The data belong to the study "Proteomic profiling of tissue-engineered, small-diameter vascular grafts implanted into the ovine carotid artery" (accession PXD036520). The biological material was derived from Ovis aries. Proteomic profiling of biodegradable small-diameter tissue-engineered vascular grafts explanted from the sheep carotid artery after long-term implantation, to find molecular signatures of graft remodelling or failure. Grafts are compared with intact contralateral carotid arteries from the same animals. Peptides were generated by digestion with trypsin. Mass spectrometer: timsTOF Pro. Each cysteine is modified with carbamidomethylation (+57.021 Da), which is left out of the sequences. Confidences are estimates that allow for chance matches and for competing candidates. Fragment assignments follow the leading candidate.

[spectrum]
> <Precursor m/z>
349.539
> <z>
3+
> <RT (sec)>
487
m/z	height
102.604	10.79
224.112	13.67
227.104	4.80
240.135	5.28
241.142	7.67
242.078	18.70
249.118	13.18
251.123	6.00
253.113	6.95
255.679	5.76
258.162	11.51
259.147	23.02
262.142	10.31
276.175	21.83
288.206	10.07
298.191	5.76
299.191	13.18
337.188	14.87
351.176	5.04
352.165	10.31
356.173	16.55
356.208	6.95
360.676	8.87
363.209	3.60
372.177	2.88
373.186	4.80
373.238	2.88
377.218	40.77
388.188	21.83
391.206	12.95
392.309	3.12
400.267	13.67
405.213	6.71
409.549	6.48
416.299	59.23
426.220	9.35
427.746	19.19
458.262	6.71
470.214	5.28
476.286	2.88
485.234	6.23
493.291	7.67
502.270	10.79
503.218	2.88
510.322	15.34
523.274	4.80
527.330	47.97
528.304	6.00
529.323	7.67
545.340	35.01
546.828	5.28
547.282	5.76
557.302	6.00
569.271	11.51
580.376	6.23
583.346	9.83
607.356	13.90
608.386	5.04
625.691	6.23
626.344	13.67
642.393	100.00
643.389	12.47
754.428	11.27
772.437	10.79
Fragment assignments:
m/z 288.206: y2 +LR
m/z 416.299: y3 +K
m/z 545.340: y4 +E
m/z 642.393: y5 +P
m/z 276.175: b2 +KF
m/z 405.213: b3 +E
m/z 502.270: b4 +P
m/z 527.330: y4-H2O
m/z 258.162: b2-H2O
m/z 259.147: b2-NH3
m/z 388.188: b3-NH3
m/z 485.234: b4-NH3
m/z 427.746: b7-H2O^2+
m/z 377.218: a3
m/z 227.104: internal-EP
m/z 503.218: internal-FEPE
Top hit: KFEPEKLR (99%)
Modified residues: none; Molecular formula: C48H79N13O13; Explained intensity: 50%; Bonds covered: 5 of 7; Precursor neutral mass: 1045.595 Da; Order not shown by the fragments: K1-F2, L7-R8